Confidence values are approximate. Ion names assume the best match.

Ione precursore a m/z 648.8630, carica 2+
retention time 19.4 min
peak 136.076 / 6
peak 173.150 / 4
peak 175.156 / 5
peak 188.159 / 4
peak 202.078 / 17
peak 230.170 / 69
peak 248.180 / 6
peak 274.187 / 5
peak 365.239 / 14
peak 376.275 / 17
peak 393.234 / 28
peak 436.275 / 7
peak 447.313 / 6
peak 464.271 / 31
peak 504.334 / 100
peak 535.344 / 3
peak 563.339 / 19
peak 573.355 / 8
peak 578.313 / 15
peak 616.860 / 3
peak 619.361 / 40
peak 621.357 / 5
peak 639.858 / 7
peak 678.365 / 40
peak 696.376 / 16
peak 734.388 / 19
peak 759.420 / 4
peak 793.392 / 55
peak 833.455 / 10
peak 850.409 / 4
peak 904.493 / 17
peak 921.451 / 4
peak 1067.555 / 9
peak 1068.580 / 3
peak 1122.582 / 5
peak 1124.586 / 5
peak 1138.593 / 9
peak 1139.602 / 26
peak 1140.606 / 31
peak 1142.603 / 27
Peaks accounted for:
- 376.28: y1 +K(tmt)
- 447.31: y2 +A
- 504.33: y3 +G
- 619.36: y4 +N(deam)
- 734.39: y5 +D
- 833.46: y6 +V
- 904.49: y7 +A
- 393.23: b1 +(tmt)-Y
- 464.27: b2 +A
- 563.34: b3 +V
- 678.37: b4 +D
- 793.39: b5 +N(deam)
- 850.41: b6 +G
- 921.45: b7 +A
- 365.24: a1
- 436.28: a2
- 535.34: a3
- 639.86: prec-18^2
- 136.08: Imm-Y
- 230.17: cleaved tag
First choice: (tmt)-YAVDN(deam)GAK(tmt) (almost certain)
Modified residues: a TMT 6/10/11-plex tag on the N-terminus, deamidation on N5 and a TMT 6/10/11-plex tag on K8 | Calculated monoisotopic mass: 1295.7127 Da | Matched intensity: 70% | Cleavages seen: 7 of 7 | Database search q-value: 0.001 | Precursor neutral mass: 1295.711 Da | Stretches of unproven order: none

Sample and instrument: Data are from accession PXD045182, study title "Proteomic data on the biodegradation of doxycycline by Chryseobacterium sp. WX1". Sample from Chryseobacterium sp. P567. Recorded for this sample: strain: WX1; material: cells; time: 24 h; medium: doxycycline degradation medium. The protease here was trypsin. Which instrument and fragmentation? Orbitrap Exploris 480 and HCD.